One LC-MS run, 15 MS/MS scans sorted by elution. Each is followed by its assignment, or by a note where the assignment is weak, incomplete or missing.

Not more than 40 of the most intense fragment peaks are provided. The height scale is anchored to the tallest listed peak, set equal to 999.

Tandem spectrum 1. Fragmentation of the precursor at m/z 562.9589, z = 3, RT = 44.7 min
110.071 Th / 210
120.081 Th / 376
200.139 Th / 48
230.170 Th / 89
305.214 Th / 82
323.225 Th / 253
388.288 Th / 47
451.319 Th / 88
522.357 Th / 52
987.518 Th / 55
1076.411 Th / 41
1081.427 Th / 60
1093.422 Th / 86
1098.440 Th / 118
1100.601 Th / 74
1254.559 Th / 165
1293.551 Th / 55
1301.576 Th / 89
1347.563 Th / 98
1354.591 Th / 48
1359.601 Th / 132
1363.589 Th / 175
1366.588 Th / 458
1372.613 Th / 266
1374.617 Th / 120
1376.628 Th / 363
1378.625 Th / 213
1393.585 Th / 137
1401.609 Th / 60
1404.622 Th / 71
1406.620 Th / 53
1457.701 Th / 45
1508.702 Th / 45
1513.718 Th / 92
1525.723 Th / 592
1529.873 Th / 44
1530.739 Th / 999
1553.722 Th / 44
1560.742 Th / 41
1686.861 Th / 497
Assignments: no ion series assigned
Rank 1: none found
Observed mass: 1685.855 Da

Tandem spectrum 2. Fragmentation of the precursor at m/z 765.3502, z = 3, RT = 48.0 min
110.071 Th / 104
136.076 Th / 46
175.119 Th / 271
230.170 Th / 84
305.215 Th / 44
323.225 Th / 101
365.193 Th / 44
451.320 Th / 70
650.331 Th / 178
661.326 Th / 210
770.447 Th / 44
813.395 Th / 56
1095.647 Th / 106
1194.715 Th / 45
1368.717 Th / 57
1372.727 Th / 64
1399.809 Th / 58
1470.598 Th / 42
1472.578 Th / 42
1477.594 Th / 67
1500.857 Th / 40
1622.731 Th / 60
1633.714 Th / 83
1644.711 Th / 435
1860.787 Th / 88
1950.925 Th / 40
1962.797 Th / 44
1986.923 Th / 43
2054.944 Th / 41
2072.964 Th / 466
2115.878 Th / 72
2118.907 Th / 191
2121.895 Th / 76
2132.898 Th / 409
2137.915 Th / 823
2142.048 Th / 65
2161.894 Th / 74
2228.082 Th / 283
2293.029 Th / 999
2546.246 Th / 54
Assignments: {"y1 +R": 175.119, "y6": 661.326, "y15": 1644.711, "y17 +TD": 1860.787, "b3 +(+304.21)-ETD": 650.331, "b4 +Y": 813.395, "b12": 1633.714, "imm Y": 136.076, "tag ion": 305.215}
Rank 1: (+304.21)-ETDYPAGEELSDSGQVDR plus a sodium ion in place of a proton (+21.982 Da), site not determined (prob. 40%)
Observed mass: 2293.029 Da

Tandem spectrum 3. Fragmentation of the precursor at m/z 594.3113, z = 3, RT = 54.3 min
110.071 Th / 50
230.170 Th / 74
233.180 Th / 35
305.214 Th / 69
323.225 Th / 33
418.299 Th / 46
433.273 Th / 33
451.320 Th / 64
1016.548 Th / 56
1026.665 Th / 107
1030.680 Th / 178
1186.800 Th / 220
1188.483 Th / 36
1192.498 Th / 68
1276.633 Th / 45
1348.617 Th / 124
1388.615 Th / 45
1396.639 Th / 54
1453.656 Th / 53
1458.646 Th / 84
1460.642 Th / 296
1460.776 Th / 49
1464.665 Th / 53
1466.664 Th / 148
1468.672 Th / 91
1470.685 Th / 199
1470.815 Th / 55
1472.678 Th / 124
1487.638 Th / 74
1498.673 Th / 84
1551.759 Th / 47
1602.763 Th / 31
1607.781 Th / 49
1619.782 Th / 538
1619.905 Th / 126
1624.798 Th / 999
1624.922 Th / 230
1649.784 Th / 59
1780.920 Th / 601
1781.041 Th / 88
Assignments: {"y1 +K(+304.21)": 451.320, "y9": 1276.633, "parent": 1780.920, "tag ion": 305.214}
Rank 1: (+304.21)-AEMEAAVAAC(+57.02)K(+304.21) with a sodium ion in place of a proton (+21.982 Da) (unlocalised) (prob. 20%); alternatively (+304.21)-EASSPSIYSRHSR (prob. 20%)
Another sequence also explains some of the peaks.
Observed mass: 1779.912 Da

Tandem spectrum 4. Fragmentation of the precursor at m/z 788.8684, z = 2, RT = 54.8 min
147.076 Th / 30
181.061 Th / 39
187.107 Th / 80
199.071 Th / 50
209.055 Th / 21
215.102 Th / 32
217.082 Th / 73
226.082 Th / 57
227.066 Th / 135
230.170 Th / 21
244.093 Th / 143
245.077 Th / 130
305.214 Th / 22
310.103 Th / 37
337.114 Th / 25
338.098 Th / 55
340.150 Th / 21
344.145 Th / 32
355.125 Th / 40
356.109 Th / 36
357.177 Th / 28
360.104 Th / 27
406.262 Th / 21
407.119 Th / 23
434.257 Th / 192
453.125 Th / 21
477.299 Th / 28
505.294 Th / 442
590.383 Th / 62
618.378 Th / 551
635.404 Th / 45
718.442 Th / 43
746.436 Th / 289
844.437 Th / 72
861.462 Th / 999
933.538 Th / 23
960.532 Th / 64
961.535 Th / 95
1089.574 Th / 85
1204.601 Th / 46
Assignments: {"y1 +Q": 147.076, "y2 +N(-17.03)": 244.093, "b1 +(+304.21)-E": 434.257, "b2 +A": 505.294, "b3 +L": 618.378, "b4 +Q": 746.436, "b5 +D": 861.462, "b6 +V": 960.532, "b7 +E": 1089.574, "b8 +D": 1204.601, "y2-H2O": 226.082, "y2-NH3": 227.066, "y3-H2O": 355.125, "y3-NH3": 356.109, "b5-NH3": 844.437, "a1": 406.262, "a2": 477.299, "a3": 590.383, "a4": 718.442, "int. DV-CO": 187.107, "int. DV": 215.102, "int. ED-CO": 217.082, "int. ED": 245.077, "int. DVE": 344.145, "int. LQD": 357.177, "tag ion": 305.214}
Rank 1: (+304.21)-EALQDVEDEN(-17.03)Q (prob. 70%)
Observed mass: 1575.722 Da

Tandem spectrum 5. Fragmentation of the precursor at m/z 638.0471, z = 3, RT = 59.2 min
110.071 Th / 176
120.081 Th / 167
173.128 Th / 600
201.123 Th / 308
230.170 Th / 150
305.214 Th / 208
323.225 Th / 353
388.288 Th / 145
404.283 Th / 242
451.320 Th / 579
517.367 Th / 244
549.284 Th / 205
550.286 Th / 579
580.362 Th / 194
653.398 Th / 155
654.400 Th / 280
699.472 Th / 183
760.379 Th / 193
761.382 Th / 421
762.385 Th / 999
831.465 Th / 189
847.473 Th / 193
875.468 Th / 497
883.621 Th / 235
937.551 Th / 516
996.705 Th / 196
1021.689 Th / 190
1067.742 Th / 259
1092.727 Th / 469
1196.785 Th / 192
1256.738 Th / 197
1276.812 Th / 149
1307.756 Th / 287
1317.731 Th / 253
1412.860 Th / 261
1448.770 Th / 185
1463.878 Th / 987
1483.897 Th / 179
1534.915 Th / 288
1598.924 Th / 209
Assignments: {"y1 +K(+304.21)": 451.320, "y2 +K(+304.21)": 883.621, "y3 +I": 996.705, "y4 +A": 1067.742, "y5 +E": 1196.785, "y7 +SE": 1412.860, "y8 +A": 1483.897, "y9 +D": 1598.924, "b2 +SL": 201.123, "a2": 173.128, "tag ion": 305.214}
Rank 1: SLLDASEEAIK(+304.21)K(+304.21) (prob. 99%)
Protein: Vinculin (Vcl, P85972) | Protein positions: 721-732 | Observed mass: 1911.119 Da

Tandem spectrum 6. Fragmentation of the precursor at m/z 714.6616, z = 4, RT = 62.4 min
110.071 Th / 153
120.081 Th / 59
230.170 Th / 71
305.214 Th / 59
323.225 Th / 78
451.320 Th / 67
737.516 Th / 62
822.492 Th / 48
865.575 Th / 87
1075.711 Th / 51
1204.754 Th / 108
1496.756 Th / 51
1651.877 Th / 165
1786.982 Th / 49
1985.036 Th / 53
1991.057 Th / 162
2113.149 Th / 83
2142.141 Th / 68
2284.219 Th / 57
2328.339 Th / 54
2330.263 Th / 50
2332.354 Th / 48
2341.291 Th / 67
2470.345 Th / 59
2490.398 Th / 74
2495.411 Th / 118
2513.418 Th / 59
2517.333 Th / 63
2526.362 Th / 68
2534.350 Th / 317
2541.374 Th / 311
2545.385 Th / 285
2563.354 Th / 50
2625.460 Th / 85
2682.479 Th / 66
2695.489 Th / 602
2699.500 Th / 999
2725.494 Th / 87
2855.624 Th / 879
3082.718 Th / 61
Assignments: {"y10": 1651.877, "y13 +PIE": 1991.057, "b1 +(+304.21)-K(+304.21)": 737.516, "b2 +Q": 865.575, "b4 +PI": 1075.711, "b5 +E": 1204.754, "parent": 2855.624, "tag ion": 305.214}
Rank 1: (+304.21)-K(+304.21)QPIEPC(+57.02)RPMK(+304.21)PLYW (prob. 70%)
Observed mass: 2854.617 Da

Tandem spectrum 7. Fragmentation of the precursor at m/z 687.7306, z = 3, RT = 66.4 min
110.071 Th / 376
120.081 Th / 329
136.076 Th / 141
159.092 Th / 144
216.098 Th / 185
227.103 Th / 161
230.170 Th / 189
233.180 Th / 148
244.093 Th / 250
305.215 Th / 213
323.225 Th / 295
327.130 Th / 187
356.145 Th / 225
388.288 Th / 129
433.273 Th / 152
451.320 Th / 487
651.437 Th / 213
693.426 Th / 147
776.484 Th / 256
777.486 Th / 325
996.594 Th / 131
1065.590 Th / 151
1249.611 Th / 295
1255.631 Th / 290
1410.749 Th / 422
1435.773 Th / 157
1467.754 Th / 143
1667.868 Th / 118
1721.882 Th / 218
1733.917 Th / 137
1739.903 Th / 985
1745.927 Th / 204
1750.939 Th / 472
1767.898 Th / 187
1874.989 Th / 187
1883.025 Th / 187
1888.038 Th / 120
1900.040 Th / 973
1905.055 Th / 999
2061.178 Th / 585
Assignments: {"y1 +K(+304.21)": 451.320, "y3 +VT": 651.437, "y6 +PW(+15.99)D": 1065.590, "b1 +(+304.21)-Q": 433.273, "b3 +FL": 693.426, "b5 +FR": 996.594, "b8 +PW(+15.99)D": 1410.749, "parent": 2061.178, "imm F": 120.081, "imm W": 159.092, "tag ion": 305.215}
Rank 1: (+304.21)-QFLFRPW(+15.99)DVTK(+304.21) (prob. 60%); alternatively (+304.21)-QFLFRP(+15.99)WDVTK(+304.21) (prob. 10%)
Positional isomers that this scan does not fully resolve.
Observed mass: 2060.170 Da

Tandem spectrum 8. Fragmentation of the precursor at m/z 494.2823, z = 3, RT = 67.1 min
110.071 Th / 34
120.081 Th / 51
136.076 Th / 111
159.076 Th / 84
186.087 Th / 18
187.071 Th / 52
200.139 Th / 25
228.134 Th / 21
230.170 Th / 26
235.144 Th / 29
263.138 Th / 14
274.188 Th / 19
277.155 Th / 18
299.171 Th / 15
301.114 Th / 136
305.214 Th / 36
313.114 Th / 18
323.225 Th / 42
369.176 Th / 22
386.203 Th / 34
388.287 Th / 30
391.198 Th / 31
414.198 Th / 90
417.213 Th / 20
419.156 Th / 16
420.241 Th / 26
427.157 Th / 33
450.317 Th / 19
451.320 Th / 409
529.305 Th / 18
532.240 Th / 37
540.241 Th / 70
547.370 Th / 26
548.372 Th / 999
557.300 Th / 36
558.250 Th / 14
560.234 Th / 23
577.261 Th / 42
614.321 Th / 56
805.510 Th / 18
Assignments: {"y1 +K(+304.21)": 451.320, "y2 +P": 548.372, "y5 +SGL": 805.510, "b2 +DA": 187.071, "b3 +N": 301.114, "b4 +L": 414.198, "b5 +Y": 577.261, "b5-NH3": 560.234, "a2": 159.076, "a4": 386.203, "int. AN": 186.087, "int. NL-CO": 200.139, "int. NL": 228.134, "int. YV-CO": 235.144, "int. YV": 263.138, "int. LY": 277.155, "int. ANL": 299.171, "int. NLY": 391.198, "imm Y": 136.076, "tag ion": 305.214}
Rank 1: DANLYVSGLPK(+304.21) (prob. 99%)
Observed mass: 1479.825 Da

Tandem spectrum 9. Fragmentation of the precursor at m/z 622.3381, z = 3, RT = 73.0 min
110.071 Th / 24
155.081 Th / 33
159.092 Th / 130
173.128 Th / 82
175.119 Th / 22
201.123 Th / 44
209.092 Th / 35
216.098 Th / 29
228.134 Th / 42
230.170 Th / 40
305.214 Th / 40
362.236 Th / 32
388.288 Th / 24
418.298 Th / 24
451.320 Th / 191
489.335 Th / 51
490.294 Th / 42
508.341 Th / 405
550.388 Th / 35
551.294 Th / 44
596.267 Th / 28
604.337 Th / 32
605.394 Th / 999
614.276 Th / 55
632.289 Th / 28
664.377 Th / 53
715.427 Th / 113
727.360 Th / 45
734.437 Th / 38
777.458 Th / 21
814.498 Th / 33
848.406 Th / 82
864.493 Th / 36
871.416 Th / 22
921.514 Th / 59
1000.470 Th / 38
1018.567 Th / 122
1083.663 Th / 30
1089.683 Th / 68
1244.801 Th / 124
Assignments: {"y1 +K(+304.21)": 451.320, "y2 +G": 508.341, "y3 +P": 605.394, "y4 +E": 734.437, "b2 +IN": 228.134, "b6": 632.289, "b6-H2O": 614.276, "b7-H2O": 727.360, "b9-H2O": 1000.470, "int. PG": 155.081, "int. SL-CO": 173.128, "int. SL": 201.123, "int. NT": 216.098, "imm W": 159.092, "tag ion": 305.214}
Rank 1: INTESSLWSLEPGK(+304.21) (prob. 90%)
Protein: NudC domain containing 3 (Nudcd3, A0A8I6A4I4) | Protein positions: 248-261 | Observed mass: 1863.992 Da

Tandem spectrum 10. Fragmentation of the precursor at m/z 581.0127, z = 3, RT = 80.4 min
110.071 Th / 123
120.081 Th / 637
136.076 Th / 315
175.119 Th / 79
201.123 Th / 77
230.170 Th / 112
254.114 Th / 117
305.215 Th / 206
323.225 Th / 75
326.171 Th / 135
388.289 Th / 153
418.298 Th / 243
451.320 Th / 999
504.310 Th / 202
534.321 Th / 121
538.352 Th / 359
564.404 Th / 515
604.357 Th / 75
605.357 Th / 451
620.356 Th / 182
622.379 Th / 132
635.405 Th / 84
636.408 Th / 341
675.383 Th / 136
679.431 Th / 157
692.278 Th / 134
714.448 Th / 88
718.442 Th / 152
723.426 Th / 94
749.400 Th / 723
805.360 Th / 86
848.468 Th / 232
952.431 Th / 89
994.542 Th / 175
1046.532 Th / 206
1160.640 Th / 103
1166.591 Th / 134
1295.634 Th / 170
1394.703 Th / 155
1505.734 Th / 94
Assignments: {"y1 +K(+304.21)": 451.320, "y2 +I": 564.404, "b3 +(+304.21)-TVD": 620.356, "b4 +E": 749.400, "b5 +V": 848.468, "b7-H2O": 1046.532, "tag ion": 305.215}
Rank 1: (+304.21)-TVDEVESLIK(+304.21) (prob. 99%)
Protein: Spectrin beta chain, non-erythrocytic 2 (Sptbn2, Q9QWN8) | Protein positions: 2044-2053 | Observed mass: 1740.016 Da

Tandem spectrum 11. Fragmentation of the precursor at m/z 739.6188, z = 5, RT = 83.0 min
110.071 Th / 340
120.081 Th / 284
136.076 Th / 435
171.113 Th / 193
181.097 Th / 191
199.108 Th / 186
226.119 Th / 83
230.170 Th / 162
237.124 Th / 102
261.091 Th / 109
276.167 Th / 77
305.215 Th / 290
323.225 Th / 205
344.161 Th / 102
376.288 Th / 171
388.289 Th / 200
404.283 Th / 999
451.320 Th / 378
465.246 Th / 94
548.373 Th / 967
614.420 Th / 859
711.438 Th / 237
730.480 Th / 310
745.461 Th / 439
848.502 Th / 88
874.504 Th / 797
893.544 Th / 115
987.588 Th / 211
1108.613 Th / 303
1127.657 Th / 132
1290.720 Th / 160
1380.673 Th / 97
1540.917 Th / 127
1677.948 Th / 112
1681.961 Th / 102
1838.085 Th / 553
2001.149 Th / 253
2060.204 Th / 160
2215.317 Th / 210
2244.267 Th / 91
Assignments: {"y1 +K(+304.21)": 451.320, "y2 +P": 548.373, "y3 +Y": 711.438, "y4 +H": 848.502, "y6 +PY": 1108.613, "y7 +K(+304.21)": 1540.917, "y10 +PTV": 1838.085, "y11 +Y": 2001.149, "y14 +GSV": 2244.267, "b1 +(+304.21)-V": 404.283, "b3 +PL": 614.420, "b4 +M": 745.461, "b5 +E": 874.504, "b6 +L": 987.588, "a1": 376.288, "int. PT-CO": 171.113, "int. PT-H2O": 181.097, "int. PT": 199.108, "int. ME": 261.091, "int. PTVK(+304.21)": 730.480, "imm H": 110.071, "imm Y": 136.076, "tag ion": 305.215}
Rank 1: (+304.21)-VPLMELPTYTGSVYPTVK(+304.21)PYHYPK(+304.21) via the M+1 peak (prob. 99%)
Protein: A-type potassium channel modulatory protein DPP6 (Dpp6, P46101) | Protein positions: 317-340 | Observed mass: 3693.058 Da (M+1 peak)

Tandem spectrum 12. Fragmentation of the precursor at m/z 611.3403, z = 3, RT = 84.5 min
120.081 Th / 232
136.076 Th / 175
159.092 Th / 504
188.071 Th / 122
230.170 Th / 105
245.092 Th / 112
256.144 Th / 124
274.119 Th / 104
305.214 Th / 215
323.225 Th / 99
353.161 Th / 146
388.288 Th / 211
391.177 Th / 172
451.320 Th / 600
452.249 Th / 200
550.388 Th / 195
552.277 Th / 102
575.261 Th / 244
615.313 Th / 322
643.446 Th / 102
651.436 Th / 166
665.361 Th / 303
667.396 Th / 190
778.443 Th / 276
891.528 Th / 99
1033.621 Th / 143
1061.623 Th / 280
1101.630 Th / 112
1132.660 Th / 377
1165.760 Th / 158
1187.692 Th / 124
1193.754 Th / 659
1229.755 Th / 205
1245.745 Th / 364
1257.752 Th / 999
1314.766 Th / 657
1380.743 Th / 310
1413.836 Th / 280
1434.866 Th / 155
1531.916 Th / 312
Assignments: {"y2 +WW": 391.177, "y4 +PS": 575.261, "b1 +(+304.21)-M(+15.99)": 452.249, "b2 +Y": 615.313, "b5 +PLK(+304.21)": 1257.752, "b5-CH4SO": 1193.754, "a5": 1229.755, "int. PLK(+304.21)": 643.446, "imm Y": 136.076, "imm W": 159.092, "tag ion": 305.214}
Rank 1: (+304.21)-M(+15.99)YPLK(+304.21)PSWW (prob. 98%)
Protein: Sodium/potassium-transporting ATPase subunit alpha-3 (Atp1a3, P06687) | Protein positions: 970-978 | Observed mass: 1830.999 Da

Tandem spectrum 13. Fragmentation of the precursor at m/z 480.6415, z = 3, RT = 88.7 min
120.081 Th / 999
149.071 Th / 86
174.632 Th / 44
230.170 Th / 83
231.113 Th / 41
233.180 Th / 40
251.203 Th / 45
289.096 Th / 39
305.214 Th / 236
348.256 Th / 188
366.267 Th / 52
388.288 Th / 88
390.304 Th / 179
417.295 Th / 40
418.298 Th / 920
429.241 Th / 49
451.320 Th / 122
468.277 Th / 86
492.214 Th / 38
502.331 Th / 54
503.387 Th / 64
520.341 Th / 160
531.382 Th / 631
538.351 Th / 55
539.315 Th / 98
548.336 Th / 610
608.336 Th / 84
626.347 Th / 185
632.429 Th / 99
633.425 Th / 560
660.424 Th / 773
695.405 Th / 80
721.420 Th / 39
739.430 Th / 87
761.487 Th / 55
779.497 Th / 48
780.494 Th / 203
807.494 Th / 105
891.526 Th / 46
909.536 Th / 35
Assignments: {"y1 +K(+304.21)": 451.320, "y2 +S(-18.01)": 520.341, "y3 +L": 633.425, "y4 +F": 780.494, "y5 +E": 909.536, "b1 +(+304.21)-I": 418.298, "b2 +L": 531.382, "b3 +E": 660.424, "b4 +F": 807.494, "y2-H2O": 502.331, "y5-H2O": 891.526, "a1": 390.304, "a2": 503.387, "a3": 632.429, "a4": 779.497, "imm F": 120.081, "tag ion": 305.214}
Rank 1: (+304.21)-ILEFLS(-18.01)K(+304.21) (prob. 80%); alternatively (+304.21)-LIEFLS(-18.01)K(+304.21) (prob. 5%)
Mass alone cannot separate the I and L versions.
Observed mass: 1438.903 Da

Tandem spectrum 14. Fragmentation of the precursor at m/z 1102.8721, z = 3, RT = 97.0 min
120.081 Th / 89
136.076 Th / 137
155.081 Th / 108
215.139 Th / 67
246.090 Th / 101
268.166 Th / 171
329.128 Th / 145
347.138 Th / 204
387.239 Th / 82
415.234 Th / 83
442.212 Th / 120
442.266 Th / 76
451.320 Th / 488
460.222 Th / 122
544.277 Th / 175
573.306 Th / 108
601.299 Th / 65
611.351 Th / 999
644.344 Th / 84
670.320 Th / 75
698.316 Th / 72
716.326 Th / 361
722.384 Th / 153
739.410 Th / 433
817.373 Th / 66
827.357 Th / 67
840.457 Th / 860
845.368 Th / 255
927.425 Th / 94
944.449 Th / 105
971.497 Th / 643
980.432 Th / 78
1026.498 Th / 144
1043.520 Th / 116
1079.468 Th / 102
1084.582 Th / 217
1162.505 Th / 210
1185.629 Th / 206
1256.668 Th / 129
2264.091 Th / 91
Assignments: {"y1 +K(+304.21)": 451.320, "y2 +C(+57.02)": 611.351, "y3 +Q": 739.410, "y4 +T": 840.457, "y5 +M": 971.497, "y6 +L": 1084.582, "y7 +T": 1185.629, "y8 +A": 1256.668, "y17": 2264.091, "b2 +MN": 246.090, "b3 +T": 347.138, "b4 +L": 460.222, "b5 +L": 573.306, "b6 +A": 644.344, "b9 +NGE": 944.449, "b10 +V": 1043.520, "y3-NH3": 722.384, "b3-H2O": 329.128, "b4-H2O": 442.212, "b9-NH3": 927.425, "b10-NH3": 1026.498, "int. PG": 155.081, "int. TL": 215.139, "int. PGL": 268.166, "int. PGLF": 415.234, "int. NTLL": 442.266, "int. PGLFE": 544.277, "int. PGLFEG": 601.299, "imm F": 120.081, "imm Y": 136.076}
Rank 1: MNTLLANGEVPGLFEGDEYATLMTQC(+57.02)K(+304.21) (prob. 99%)
Observed mass: 3305.594 Da

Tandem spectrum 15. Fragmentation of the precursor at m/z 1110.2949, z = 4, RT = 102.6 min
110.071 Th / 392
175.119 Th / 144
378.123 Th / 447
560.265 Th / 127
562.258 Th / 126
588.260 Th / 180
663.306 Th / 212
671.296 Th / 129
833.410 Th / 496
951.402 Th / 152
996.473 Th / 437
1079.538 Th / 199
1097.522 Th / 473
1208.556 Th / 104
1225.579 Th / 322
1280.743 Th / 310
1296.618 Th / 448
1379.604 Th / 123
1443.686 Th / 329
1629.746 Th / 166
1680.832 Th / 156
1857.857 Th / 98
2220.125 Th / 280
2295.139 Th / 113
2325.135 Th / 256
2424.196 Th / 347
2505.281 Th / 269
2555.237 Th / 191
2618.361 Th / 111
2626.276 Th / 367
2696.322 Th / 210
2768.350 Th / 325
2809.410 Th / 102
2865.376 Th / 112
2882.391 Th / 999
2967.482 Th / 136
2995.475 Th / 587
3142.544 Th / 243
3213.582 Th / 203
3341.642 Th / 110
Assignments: {"y1 +R": 175.119, "y5": 562.258, "y6 +T": 663.306, "y8 +GL": 833.410, "y9 +Y": 996.473, "y10 +T": 1097.522, "y11 +Q": 1225.579, "y12 +A": 1296.618, "y13 +F": 1443.686, "b17": 2325.135, "b18 +V": 2424.196, "b19 +M": 2555.237, "b20 +A": 2626.276, "b22 +AA": 2768.350, "b23 +N": 2882.391, "b24 +L": 2995.475, "b25 +F": 3142.544, "b26 +A": 3213.582, "b27 +Q": 3341.642, "y11-NH3": 1208.556, "b23-NH3": 2865.376, "a24": 2967.482, "imm H": 110.071}
Rank 1: (+304.21)-C(+57.02)PHPLTFDVN(-17.03)NTLHLDYVMAAANLFAQTYGLTGSQDR (prob. 15%); alternatively (+304.21)-C(+57.02)PHPLTFDVNN(-17.03)TLHLDYVMAAANLFAQTYGLTGSQDR (prob. 15%)
Positional isomers that this scan does not fully resolve.
Observed mass: 4437.150 Da

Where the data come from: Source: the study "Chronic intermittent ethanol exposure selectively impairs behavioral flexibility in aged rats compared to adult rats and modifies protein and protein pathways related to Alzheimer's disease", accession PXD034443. Species: Rattus norvegicus. Sample conditions: material: hippocampus; time: young adult (8 weeks old at start); tmt mix: ethanol gavage and water gavage rats; fraction: 21. The digest was prepared with trypsin. The instrument used was Q Exactive HF.